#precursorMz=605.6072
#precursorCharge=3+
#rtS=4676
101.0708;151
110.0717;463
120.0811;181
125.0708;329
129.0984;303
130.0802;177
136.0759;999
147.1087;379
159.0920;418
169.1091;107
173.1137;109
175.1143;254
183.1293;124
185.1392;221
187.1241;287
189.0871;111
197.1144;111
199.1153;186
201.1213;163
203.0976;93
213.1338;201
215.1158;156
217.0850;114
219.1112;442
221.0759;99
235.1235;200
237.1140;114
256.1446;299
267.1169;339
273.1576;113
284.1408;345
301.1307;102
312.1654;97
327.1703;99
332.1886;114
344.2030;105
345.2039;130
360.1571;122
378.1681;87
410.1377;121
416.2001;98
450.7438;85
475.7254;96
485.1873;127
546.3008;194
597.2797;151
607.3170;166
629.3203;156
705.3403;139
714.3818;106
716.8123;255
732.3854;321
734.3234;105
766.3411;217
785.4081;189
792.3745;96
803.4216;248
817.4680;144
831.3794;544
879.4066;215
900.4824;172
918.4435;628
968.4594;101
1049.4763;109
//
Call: PWVSDFDHPHYMAGR
Chance of being right: 0.65
Runners-up: none of these (confidence 0.35)
Observed mass: 1813.800 Da
Matched peaks:
597.2797: y5
831.3794: y7
416.2001: y7²⁺
968.4594: y8
716.8123: y12²⁺
766.3411: y13²⁺
284.1408: b2
215.1158: y2-NH3
256.1446: a2
110.0717: Imm-H
120.0811: Imm-F
136.0759: Imm-Y
159.0920: Imm-W

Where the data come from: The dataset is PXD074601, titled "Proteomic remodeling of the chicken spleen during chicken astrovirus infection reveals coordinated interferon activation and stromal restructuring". Taxon: Gallus gallus. Recorded for this sample: strain: specific-pathogen-free White Leghorn; material: spleen; time: 4 days post-infection. Digestion enzyme: trypsin. The mass spectrometer was Q Exactive.